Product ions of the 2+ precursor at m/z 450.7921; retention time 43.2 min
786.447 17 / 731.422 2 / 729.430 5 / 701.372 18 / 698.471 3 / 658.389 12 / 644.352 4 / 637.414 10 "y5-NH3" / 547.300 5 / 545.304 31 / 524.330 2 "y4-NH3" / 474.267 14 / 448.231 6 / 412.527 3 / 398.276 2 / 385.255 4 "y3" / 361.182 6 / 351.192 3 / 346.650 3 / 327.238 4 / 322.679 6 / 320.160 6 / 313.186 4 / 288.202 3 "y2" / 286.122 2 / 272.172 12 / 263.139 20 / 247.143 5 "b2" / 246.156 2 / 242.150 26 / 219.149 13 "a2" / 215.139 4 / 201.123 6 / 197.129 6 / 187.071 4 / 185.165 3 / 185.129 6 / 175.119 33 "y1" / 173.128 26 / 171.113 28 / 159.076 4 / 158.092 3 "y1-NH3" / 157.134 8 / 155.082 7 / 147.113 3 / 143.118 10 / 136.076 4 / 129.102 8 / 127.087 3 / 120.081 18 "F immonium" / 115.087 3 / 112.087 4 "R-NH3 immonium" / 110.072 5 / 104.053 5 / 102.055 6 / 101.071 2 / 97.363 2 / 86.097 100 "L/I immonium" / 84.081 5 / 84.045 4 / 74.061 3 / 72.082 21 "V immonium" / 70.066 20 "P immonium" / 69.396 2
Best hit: FVLRPLR
Confidence: 90%
Modifications: none
Theoretical neutral mass: 899.5705 Da
Precursor error: -1.0 ppm
Explained intensity: 38%
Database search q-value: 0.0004
Taxon: Paracoccus denitrificans
Precursor neutral mass: 899.570 Da
Order not fixed by the main ion series: F1-V2, L3-R4
Another precursor seems to contribute: SLGPVWSR [z=2] - b2 201.12, y3 448.23, y4 547.30, y5 644.35, y6 701.37

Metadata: Derived from Paracoccus denitrificans SD1. The study asks which enzymes let Paracoccus denitrificans grow on the PET monomer ethylene glycol. Label-free whole-cell proteomics compared cells grown on ethylene glycol with cells grown on glyoxylate, and also profiled laboratory-evolved strains grown on ethylene glycol. Conditions of this sample: material: cells. Proteins were cut into peptides with trypsin. Instrument used: Orbitrap Exploris 480. Fragmentation used: HCD.